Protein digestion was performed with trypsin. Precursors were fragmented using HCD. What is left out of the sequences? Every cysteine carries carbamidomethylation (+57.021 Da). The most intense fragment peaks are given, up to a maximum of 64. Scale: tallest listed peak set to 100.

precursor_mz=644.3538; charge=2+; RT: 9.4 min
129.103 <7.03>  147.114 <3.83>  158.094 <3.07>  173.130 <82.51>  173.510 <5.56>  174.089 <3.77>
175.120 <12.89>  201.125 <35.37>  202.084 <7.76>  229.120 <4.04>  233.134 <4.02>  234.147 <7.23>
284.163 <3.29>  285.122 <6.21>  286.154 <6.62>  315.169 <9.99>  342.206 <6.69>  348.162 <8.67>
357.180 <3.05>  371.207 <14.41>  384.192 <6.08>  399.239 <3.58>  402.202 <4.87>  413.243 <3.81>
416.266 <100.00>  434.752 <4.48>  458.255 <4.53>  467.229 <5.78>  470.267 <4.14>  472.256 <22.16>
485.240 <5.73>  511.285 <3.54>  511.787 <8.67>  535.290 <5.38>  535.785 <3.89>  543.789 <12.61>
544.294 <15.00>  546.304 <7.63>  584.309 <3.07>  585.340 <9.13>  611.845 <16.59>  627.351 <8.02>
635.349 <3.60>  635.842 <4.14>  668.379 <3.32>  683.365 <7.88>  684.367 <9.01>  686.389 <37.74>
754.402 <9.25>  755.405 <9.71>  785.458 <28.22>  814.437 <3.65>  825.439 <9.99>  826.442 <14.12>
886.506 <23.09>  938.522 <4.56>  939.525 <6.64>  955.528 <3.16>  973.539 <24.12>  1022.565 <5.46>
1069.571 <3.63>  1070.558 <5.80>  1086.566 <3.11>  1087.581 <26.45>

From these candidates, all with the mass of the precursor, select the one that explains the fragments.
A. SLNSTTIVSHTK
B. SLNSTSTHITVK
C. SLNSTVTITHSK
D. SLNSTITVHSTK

SLNSTVTITHSK (C).

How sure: almost certain
Assignments:
  147.11 y1
  234.15 y2
  371.21 y3
  472.26 y4
  585.34 y5
  686.39 y6
  785.46 y7
  886.51 y8
  973.54 y9
  1087.58 y10
  544.29 y10(2+)
  201.13 b2
  315.17 b3
  402.20 b4
  129.10 y1-H2O
  668.38 y6-H2O
  434.75 y8-H2O(2+)
  955.53 y9-H2O
  1069.57 y10-H2O
  1070.56 y10-NH3
  535.29 y10-H2O(2+)
  535.79 y10-NH3(2+)
  384.19 b4-H2O
  485.24 b5-H2O
  584.31 b6-H2O
  173.13 a2
  635.35 p-H2O(2+)
  635.84 p-NH3(2+)
  174.09 int(NS-CO)
  202.08 int(NS)